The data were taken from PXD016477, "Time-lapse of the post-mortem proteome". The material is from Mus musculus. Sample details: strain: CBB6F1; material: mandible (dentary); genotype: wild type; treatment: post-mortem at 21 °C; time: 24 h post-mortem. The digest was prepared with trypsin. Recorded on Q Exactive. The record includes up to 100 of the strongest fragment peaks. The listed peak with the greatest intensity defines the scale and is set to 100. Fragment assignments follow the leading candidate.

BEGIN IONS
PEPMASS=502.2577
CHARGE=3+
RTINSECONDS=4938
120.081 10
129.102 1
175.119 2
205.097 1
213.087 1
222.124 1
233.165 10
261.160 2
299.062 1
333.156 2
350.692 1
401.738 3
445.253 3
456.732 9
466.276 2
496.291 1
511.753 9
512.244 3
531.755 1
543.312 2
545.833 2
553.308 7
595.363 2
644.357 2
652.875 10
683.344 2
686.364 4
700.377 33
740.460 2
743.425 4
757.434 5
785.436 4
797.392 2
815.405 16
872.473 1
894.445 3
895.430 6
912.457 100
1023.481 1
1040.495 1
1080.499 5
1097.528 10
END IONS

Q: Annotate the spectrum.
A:
120.081 Imm-F
175.119 y1
205.097 int FG
213.087 int PD
233.165 a2
261.160 b2
333.156 int FGQ
350.692 y5^2+
456.732 y7^2+
466.276 y3
511.753 y8-H2O^2+
512.244 y8-NH3^2+
553.308 y4
683.344 y5-NH3
700.377 y5
797.392 y6-H2O
815.405 y6
894.445 y7-H2O
895.430 y7-NH3
912.457 y7
1023.481 y8-NH3
1080.499 y9-NH3
1097.528 y9

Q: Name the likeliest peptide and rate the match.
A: FLFGQPDFSYKR
ID confidence: very strong
Runners-up: none

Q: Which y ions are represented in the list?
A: y1, y3, y4, y5, y6, y7 and y9.

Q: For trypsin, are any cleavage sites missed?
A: 1 left uncut: after K11.

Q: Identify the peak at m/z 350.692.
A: The ion y5^2+ gives the peak at m/z 350.692; it corresponds to the last 5 residues (FSYKR), charge 2+.

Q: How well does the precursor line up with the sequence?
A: Taking 502.2576 as the calculated m/z, the error equals +0.1 ppm.